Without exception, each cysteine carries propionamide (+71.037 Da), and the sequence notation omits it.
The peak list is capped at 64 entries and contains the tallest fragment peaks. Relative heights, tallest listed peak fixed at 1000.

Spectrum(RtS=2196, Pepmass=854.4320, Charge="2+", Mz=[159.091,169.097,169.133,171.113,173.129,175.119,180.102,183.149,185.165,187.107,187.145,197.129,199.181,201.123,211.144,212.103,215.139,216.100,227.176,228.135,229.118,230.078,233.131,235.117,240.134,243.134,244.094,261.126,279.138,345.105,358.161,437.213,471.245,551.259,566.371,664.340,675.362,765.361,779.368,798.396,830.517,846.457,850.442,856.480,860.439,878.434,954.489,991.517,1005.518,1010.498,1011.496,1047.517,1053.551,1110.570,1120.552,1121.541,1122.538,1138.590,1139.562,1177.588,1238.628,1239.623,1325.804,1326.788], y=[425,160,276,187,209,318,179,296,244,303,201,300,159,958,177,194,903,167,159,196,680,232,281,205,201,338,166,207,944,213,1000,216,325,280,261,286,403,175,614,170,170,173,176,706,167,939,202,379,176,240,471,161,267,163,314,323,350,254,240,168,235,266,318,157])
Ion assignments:
358.16	b3
201.12	a2
229.12	b2
675.36	y5
471.25	b4
1010.50	y8
Peptide call: DLELVQGFMPHFFK - strong
Modified residues: none
Formula: C82H118N18O20S
Calculated monoisotopic mass: 1706.8490 Da
Precursor error: +0.2 ppm
Share of listed intensity explained: 18%
Cleavages seen: 5 of 13
Protein match: Plasminogen activator inhibitor 1 (Serpine1, P22777)
Protein positions: 125-138
Taxon: Mus musculus
Measured neutral mass: 1706.849 Da

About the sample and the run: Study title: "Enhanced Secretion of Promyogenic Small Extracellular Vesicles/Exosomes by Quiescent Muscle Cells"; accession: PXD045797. Sample organism: Mus musculus. Recorded for this sample: strain: C2C12A2 myoblast subclone; material: small extracellular vesicles (exosomes) from culture supernatant; extract: ultracentrifugation exosome pellet, SDS-PAGE in-gel trypsin digest. The peptides come from proteins digested with trypsin. Fragmentation by HCD; spectra measured on Orbitrap Exploris 240.